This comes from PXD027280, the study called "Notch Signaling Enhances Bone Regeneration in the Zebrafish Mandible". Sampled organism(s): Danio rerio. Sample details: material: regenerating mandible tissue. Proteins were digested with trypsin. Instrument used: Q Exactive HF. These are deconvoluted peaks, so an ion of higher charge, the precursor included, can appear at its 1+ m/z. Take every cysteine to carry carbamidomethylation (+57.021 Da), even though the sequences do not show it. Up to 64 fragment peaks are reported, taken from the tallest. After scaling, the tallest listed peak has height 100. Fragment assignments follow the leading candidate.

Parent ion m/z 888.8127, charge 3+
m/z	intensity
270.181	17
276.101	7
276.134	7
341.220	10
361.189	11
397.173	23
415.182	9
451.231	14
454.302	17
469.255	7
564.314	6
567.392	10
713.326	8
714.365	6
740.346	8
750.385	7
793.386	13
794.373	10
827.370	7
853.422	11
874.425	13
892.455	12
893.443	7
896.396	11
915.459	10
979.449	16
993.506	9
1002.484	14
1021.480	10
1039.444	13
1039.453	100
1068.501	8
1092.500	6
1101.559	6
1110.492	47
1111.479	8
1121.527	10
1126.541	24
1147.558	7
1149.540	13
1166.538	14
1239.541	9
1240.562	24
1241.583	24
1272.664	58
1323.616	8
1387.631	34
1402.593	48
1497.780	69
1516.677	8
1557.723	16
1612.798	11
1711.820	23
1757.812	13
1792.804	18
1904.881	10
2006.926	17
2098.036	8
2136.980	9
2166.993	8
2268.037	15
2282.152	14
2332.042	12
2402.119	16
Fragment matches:
270.181,b3
454.302,b5
567.392,b6
1101.559,y10-17
1272.664,y12
1497.780,y15
1612.798,y16
2098.036,y21
2282.152,y23
Top hit: GVLIAILDTGVDPGAPGMQITTDGKPK
Confidence: probable, 90%
Runners-up: none in contention
Chemical formula: C117H198N30O38S; Calculated mass: 2663.4204 Da; Share of listed intensity explained: 20%; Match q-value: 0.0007; Protein: Tripeptidyl-peptidase 2 (tpp2, R4GDQ0); Residues: 37-63